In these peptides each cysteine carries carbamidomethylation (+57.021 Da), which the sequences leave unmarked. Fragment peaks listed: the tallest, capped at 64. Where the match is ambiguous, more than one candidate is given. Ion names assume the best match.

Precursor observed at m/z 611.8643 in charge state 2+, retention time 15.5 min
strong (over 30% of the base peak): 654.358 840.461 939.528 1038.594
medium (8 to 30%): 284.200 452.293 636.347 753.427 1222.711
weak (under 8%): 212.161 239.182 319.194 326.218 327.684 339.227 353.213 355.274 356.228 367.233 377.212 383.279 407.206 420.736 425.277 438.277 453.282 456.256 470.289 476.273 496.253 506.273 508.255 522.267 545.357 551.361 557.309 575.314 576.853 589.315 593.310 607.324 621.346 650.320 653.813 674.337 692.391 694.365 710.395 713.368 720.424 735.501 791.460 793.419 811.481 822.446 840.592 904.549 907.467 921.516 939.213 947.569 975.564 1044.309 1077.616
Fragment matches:
mz,ion
284.200,b(3)
319.194,y(3)
327.684,y(6)^2
377.212,y(7)^2
407.206,int. PTHA
420.736,y(8)^2
452.293,b(5)-H2O
456.256,y(4)
470.289,b(5)
508.255,int. PTHAT
551.361,b(6)-H2O
557.309,y(5)
636.347,y(6)-H2O
654.358,y(6)
753.427,y(7)
822.446,y(8)-H2O
840.461,y(8)
921.516,y(9)-H2O
939.528,y(9)
947.569,a(10)
975.564,b(10)
1038.594,y(10)
1222.711,p
Best match: ALVVSVPTHATK
Confidence: very high, 99%
Next best: -
Calculated mass: 1221.7081 Da | Cleavages seen: 9 of 11

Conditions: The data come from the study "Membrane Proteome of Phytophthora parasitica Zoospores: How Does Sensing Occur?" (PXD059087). Source species: Phytophthora nicotianae. Conditions of this sample: material: zoospore flagella membrane fraction; time: zoospore stage; medium: V8 liquid medium, then 2% water agar for 7 days, zoospores released in water; extract: membrane-enriched (Mem-PER), SDS-PAGE gel band in-gel tryptic digest. Digested with trypsin. These spectra were measured on timsTOF Pro.